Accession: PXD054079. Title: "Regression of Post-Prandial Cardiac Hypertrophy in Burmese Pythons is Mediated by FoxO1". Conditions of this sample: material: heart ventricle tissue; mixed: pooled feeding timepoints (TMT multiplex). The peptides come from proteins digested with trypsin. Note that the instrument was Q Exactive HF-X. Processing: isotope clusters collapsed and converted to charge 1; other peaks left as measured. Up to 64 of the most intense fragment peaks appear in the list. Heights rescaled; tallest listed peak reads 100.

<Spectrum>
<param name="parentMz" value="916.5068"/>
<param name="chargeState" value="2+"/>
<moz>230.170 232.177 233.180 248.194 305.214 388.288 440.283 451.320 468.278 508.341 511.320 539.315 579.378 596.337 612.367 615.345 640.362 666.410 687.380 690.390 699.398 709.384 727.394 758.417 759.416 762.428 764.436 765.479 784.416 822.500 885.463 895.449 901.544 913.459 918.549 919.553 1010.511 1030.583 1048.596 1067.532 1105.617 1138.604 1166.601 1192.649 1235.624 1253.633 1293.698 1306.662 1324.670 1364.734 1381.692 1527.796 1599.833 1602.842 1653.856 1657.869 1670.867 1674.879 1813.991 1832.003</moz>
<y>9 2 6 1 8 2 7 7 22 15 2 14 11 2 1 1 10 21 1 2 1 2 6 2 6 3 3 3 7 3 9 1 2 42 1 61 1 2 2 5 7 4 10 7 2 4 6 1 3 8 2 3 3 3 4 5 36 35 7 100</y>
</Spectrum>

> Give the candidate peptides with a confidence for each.
[TMTpro]-YATSGEPGVSAGK[TMTpro] 99%

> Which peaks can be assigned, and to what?
305.214 intact tag, 440.283 a1, 451.320 y1, 468.278 b1, 508.341 y2, 511.320 a2, 539.315 b2, 579.378 y3, 612.367 a3, 640.362 b3, 666.410 y4, 699.398 a4, 709.384 b4-H2O, 727.394 b4, 765.479 y5, 784.416 b5, 822.500 y6, 885.463 a6, 895.449 b6-H2O, 901.544 y7-H2O, 913.459 b6, 919.553 y7, 1010.511 b7, 1030.583 y8-H2O, 1048.596 y8, 1067.532 b8, 1105.617 y9, 1138.604 a9, 1166.601 b9, 1192.649 y10, 1235.624 b10-H2O, 1253.633 b10, 1293.698 y11, 1306.662 b11-H2O, 1324.670 b11, 1364.734 y12, 1381.692 b12, 1832.003 precursor

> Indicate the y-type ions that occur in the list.
y1, y2, y3, y4, y5, y6, y7, y8, y9, y10, y11 and y12.

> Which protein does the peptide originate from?
MICOS complex subunit MIC60 (IMMT, A0A9F2RAL8), residues 32 to 44.